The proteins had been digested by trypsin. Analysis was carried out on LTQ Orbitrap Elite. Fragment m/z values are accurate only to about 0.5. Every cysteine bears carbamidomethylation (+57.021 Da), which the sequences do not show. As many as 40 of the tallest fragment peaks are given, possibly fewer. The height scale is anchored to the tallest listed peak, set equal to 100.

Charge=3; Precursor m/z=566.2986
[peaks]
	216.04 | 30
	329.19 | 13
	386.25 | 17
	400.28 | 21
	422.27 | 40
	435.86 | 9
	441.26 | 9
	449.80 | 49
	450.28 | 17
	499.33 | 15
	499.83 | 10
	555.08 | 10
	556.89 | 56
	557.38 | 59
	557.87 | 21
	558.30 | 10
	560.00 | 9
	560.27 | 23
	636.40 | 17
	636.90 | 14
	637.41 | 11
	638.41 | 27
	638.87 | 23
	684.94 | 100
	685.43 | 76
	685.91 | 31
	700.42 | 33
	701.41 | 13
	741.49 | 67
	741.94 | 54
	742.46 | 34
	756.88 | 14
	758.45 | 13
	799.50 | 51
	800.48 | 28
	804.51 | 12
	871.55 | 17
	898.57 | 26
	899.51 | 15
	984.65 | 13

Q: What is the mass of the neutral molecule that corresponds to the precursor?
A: M = (m/z − 1.00728) × 3 = 1695.874 Da.

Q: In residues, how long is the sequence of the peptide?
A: Residue count: 15.

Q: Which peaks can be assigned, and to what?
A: 422.27 is y4; 636.40 is y11++; 684.94 is y12++ +P; 741.49 is y13++ +L; 216.04 is b2 +TN; 329.19 is b3 +L; 638.41 is b11++; 400.28 is y7++ or b7++; 449.80 is y8++ or b8++; 499.33 is y9++ or b9++; 700.42 is y6 or b6; 799.50 is y7 or b7; 898.57 is y8 or b8

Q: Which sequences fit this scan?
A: TNLPHHVVVYDFGAK (prob. 0.99)

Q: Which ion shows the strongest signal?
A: The signal at m/z 684.94 corresponds to y12++, namely the last 12 residues (PHHVVVYDFGAK), charge 2+.

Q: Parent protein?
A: Carbamoyl phosphate synthase small chain (carA, A0A1E7YUC1), residues 180 to 194.

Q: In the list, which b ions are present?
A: b2, b3 and b11.

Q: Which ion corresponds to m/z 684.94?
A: m/z: 684.94 | Ion: y12++ | Description: the last 12 residues (PHHVVVYDFGAK), charge 2+